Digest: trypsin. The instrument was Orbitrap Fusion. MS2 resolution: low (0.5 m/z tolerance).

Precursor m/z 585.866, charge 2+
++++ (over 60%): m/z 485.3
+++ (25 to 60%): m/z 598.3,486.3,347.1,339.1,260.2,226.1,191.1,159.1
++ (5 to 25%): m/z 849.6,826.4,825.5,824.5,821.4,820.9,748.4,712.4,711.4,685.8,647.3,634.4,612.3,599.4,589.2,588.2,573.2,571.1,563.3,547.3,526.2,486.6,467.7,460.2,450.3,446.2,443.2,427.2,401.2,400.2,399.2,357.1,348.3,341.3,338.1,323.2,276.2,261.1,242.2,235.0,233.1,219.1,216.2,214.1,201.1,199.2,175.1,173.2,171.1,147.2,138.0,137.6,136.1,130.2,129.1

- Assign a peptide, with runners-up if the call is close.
  AFQILLPQIK
Reliability: 99%

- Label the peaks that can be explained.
  - 147.2: y1
- 191.1: a2
- 201.1: b2-H2O
- 219.1: b2
- 260.2: y2
- 347.1: b3
- 443.2: b4-NH3
- 460.2: b4
- 485.3: y4
- 486.3: y4 13C
- 573.2: b5
- 598.3: y5
- 599.4: y5 13C
- 711.4: y6
- 824.5: y7

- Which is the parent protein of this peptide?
  dITP/XTP pyrophosphatase (Tery_1005, Q117E1), residues 188 to 197.